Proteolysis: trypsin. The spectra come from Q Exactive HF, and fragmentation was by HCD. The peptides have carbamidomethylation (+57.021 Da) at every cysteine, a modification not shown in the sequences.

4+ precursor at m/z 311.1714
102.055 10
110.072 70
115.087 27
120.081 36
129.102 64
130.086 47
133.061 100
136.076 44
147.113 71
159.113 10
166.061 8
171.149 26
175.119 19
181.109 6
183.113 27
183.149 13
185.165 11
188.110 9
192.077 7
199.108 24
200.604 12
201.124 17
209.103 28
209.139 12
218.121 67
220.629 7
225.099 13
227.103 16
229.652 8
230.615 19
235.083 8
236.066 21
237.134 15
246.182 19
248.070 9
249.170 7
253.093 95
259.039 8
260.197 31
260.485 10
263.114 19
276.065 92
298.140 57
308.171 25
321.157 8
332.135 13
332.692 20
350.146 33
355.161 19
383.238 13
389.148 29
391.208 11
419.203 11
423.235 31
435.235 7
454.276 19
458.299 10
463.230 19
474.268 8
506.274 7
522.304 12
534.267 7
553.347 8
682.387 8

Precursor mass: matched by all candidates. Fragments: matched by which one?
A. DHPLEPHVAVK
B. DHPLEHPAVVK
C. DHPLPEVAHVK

Answer: C (DHPLPEVAHVK).

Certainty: 99%
Identified fragments: 147.113 -> y1 +K, 246.182 -> y2 +V, 383.238 -> y3 +H, 454.276 -> y4 +A, 553.347 -> y5 +V, 682.387 -> y6 +E, 260.485 -> y7^3+ +P, 253.093 -> b2 +DH, 350.146 -> b3 +P, 463.230 -> b4 +L, 129.102 -> y1-18, 130.086 -> y1-17, 332.692 -> y6-18^2+, 235.083 -> b2-18, 332.135 -> b3-18, 225.099 -> a2, 435.235 -> a4, 308.171 -> int(VAH), 534.267 -> int(PEVAH), 102.055 -> imm(E), 110.072 -> imm(H)